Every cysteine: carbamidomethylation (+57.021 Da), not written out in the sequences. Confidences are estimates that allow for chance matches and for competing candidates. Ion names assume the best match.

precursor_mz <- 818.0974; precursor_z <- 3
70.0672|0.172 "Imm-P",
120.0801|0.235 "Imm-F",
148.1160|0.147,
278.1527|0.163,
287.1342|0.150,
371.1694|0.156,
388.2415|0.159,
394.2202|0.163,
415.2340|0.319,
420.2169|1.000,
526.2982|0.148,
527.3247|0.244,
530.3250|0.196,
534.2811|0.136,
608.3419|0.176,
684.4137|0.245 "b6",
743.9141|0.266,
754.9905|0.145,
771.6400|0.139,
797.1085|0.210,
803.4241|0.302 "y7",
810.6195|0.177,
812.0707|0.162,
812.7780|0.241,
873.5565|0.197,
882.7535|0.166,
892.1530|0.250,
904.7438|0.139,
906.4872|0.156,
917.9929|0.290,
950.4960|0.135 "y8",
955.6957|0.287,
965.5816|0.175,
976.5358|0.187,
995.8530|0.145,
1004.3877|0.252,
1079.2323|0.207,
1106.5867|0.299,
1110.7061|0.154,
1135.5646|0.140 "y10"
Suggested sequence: PFQLVVLGASGFTGQFVTEEVAR (prob. 60%)
Measured neutral mass: 2451.270 Da

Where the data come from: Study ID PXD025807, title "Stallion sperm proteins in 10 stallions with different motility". Origin (species): Equus caballus. Recorded for this sample: material: spermatozoa; method: reversed-phase UHPLC, positive ESI, Q-TOF, auto MS/MS, label-free. Enzyme: trypsin. The method of fragmentation was CID.